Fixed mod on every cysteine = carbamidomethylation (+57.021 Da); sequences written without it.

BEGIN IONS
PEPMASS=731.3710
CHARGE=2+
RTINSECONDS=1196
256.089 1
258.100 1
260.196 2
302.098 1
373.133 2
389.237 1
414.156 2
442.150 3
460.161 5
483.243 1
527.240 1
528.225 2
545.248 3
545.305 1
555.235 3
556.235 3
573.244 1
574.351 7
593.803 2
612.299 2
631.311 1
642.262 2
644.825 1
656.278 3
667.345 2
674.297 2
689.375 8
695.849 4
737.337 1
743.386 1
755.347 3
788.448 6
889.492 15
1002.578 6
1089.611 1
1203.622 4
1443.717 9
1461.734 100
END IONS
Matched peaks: 1461.734: prec | 889.492: y8 | 689.375: y6 | 574.351: y5 | 788.448: y7 | 1002.578: y9 | 460.161: b5 | 695.849: y13++ | 755.347: b8-H2O | 555.235: b6-H2O | 545.248: a6 | 442.150: b5-H2O | 656.278: b7-H2O | 674.297: b7 | 593.803: y11-H2O++ | 667.345: y12++ | 260.196: y2 | 373.133: b4 | 545.305: y10++ | 389.237: y3 | 573.244: b6 | 1089.611: y10 | 302.098: int GED
Candidate sequences:
  AGEDSITVDGKEIK (prob. 0.99)
Modifications: none
Theoretical neutral mass: 1460.7359 Da
Mass error: -5.7 ppm
Cleavages seen: 10 of 13
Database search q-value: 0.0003
Neutral mass: 1460.727 Da
Termini: one end was not made by the enzyme
Order not fixed by the main ion series: E3-D4, G10-K11, I13-K14

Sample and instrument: Enzymatic digestion was performed using trypsin.